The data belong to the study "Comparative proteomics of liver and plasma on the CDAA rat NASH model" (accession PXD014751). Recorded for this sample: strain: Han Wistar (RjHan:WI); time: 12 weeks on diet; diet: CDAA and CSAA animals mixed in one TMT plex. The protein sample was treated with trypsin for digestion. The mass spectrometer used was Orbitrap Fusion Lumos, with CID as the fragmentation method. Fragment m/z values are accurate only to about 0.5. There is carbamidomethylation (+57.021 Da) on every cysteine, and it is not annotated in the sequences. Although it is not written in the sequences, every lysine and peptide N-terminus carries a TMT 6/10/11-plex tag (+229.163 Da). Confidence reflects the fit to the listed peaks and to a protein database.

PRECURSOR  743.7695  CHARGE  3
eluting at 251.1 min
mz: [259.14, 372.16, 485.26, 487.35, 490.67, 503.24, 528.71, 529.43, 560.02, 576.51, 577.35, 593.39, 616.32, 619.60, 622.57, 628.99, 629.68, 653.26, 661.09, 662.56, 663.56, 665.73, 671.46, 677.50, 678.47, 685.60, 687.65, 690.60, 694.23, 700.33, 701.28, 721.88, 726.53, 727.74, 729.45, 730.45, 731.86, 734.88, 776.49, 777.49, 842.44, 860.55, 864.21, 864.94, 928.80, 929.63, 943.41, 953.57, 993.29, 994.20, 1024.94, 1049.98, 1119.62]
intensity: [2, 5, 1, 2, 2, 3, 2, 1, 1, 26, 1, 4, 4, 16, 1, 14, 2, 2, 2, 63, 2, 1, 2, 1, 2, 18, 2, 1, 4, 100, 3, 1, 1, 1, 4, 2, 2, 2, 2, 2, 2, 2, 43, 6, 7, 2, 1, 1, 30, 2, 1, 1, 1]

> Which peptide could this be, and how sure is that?
LQLETEIEALKEELL (high)

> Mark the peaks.
864.21 -> b11++, 993.29 -> b13++, 685.60 -> b10++, 619.60 -> b9-H2O++ or b12+++, 628.99 -> b9++, 928.80 -> b12++, 593.39 -> b8++, 503.24 -> y4, 860.55 -> y5

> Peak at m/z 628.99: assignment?
The m/z 628.99 peak is b9++, meaning the first 9 residues (LQLETEIEA), charge 2+.

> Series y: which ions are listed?
y4 and y5.

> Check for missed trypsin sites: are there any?
1, on the C-terminal side of K11.